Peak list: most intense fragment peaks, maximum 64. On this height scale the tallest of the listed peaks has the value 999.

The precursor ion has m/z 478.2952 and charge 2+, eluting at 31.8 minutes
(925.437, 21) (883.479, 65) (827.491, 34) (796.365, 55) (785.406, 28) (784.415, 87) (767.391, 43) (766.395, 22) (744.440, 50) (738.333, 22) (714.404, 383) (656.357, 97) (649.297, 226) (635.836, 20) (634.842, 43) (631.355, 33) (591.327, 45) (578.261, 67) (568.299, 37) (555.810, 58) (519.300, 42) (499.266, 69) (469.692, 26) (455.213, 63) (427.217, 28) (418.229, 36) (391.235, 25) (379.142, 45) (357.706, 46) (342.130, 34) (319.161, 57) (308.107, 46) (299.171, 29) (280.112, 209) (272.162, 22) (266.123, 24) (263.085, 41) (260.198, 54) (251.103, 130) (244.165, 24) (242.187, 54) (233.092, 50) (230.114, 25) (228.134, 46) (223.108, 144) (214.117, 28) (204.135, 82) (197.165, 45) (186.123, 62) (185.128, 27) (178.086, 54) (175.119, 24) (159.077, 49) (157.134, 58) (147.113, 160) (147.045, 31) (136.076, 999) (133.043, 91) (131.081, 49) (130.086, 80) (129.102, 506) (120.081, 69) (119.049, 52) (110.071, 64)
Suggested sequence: KIPEDILK 0.98
Mass error: +0.9 ppm
Cleavages seen: 4 of 7
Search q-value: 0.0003
Species: Mus musculus
Residues the ladder does not order: P3-I6
Peak labels: 147.113 y1, 260.198 y2, 714.404 y6, 357.706 y6(2+), 827.491 y7, 242.187 b2, 129.102 y1-H2O, 130.086 y1-NH3
Likely also present: YSALNVQHQMLK (3+), giving 251.103 b2, 519.300 y4, 656.357 y5, 784.415 y6, 883.479 y7

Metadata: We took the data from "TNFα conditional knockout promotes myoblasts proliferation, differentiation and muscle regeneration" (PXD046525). Organism: Mus musculus. Sample conditions: material: primary myoblasts; genotype: floxed control (Tnf flox); time: 2 days differentiation; extract: cytoplasmic protein fraction. The protease here was trypsin. The peptide ions were fragmented by HCD; the mass spectrometer was Orbitrap Exploris 480.